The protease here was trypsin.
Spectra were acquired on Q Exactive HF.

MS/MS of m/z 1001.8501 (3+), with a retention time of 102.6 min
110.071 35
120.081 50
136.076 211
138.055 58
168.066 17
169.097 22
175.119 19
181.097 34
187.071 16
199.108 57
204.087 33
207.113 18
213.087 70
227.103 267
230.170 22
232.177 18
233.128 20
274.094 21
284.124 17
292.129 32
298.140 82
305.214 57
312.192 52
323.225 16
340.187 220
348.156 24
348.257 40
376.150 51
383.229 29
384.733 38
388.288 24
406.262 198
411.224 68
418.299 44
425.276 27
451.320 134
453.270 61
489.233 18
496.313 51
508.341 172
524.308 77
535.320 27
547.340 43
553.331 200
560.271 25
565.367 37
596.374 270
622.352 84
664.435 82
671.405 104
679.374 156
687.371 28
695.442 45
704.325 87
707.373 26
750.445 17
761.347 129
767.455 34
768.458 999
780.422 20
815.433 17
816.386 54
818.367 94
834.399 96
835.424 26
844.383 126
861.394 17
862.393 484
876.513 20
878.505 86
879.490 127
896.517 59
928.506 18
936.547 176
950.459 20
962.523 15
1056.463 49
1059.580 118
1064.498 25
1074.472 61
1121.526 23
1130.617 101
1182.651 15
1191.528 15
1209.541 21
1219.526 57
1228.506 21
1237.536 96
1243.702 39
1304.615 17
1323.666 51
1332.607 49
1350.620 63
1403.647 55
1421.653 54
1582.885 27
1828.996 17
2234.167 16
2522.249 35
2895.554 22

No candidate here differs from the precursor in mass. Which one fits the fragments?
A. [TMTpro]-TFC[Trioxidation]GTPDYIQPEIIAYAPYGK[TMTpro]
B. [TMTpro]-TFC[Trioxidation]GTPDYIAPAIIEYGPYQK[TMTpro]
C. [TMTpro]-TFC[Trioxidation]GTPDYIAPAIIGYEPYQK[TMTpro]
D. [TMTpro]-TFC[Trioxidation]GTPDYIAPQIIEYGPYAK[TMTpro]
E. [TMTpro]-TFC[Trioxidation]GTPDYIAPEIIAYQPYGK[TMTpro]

Option E. Matched b and y ions stand at 13 for A, 13 for B, 11 for C, 11 for D and 20 for E.

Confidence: good, 90%
Explained peaks: y1+ 451.32, y2+ 508.34, y3+ 671.41, y4+ 768.46, y4++ 384.73, y5+ 896.52, y6+ 1059.58, y7+ 1130.62, y8+ 1243.70, y8++ 622.35, y11+ 1582.89, b1+ 406.26, b2+ 553.33, b3+ 704.33, b4+ 761.35, b5+ 862.39, b7+ 1074.47, b8+ 1237.54, b9+ 1350.62, b10+ 1421.65, y4-H2O+ 750.45, y5-NH3+ 879.49, b2-H2O+ 535.32, b5-H2O+ 844.38, b7-H2O+ 1056.46, b8-H2O+ 1219.53, b9-H2O+ 1332.61, b10-H2O+ 1403.65, a5+ 834.40, a8+ 1209.54, internal AP 169.10, internal TP-H2O 181.10, internal TP 199.11, internal PD 213.09, internal PE 227.10, internal YQ 292.13, internal APE 298.14, internal PEI 340.19, internal PDY 376.15, internal IAPE 411.22, internal PEII 453.27, internal PDYI 489.23, internal PEIIA 524.31, internal PDYIA 560.27, internal PEIIAY 687.37, F immonium 120.08, Y immonium 136.08, intact tag 305.21